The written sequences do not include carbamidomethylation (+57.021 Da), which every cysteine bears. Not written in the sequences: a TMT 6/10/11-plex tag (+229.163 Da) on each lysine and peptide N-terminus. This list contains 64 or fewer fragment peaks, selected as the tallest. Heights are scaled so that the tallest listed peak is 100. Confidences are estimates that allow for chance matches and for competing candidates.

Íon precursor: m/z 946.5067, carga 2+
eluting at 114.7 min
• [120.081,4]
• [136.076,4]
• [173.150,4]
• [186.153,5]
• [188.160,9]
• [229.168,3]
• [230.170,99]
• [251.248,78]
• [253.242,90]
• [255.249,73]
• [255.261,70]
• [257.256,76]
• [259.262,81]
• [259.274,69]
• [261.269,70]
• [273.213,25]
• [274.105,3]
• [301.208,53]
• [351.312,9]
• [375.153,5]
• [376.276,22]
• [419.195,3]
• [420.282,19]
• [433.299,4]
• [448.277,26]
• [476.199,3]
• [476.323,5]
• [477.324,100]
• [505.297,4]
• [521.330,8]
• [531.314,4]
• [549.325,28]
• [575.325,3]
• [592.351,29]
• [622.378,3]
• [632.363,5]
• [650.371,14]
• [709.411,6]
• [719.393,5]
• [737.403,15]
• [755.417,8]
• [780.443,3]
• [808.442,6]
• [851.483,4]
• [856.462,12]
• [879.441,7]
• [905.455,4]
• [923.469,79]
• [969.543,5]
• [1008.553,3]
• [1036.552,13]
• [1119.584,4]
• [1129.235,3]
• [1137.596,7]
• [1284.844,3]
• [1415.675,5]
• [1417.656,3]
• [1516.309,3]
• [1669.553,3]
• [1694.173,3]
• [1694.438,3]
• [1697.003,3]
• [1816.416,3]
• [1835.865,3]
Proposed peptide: AFTTSADITYN[Deamidated]TK
Confidence: 99%
Molecular formula: C79[13C]8H136N16[15N]2O28 | Calculated monoisotopic mass: 1890.9981 Da | Bonds covered: 12 of 12 | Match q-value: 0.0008
Peak identities: 477.324 is y2; 230.170 is tag ion; 923.469 is b7; 301.208 is b1; 592.351 is y3; 549.325 is b3; 448.277 is b2; 273.213 is a1; 376.276 is y1; 420.282 is a2; 737.403 is b5; 650.371 is b4; 1036.552 is b8; 856.462 is y5; 755.417 is y4; 521.330 is a3; 1137.596 is b9; 709.411 is a5; 808.442 is b6; 719.393 is b5-H2O; 375.153 is internal TSAD; 632.363 is b4-H2O; 969.543 is y6; 136.076 is immonium Y; 120.081 is immonium F; 531.314 is b3-H2O; 1119.584 is b9-H2O; 905.455 is b7-H2O; 274.105 is internal SAD; 1008.553 is a8; 622.378 is a4; 780.443 is a6; 575.325 is y3-NH3

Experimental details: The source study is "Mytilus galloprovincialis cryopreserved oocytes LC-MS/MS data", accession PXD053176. Derived from Mytilus galloprovincialis. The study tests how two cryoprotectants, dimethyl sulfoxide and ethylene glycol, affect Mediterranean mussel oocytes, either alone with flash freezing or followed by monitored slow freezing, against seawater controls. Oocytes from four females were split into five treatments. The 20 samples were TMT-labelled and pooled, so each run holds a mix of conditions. Conditions of this sample: material: oocytes; multiplexed conditions: seawater control, DMSO 1.5 M, ethylene glycol 1.5 M, each cryoprotectant with flash freezing or monitored slow freezing; fraction: 4. The digestion used trypsin. MS instrument: LTQ Orbitrap Elite.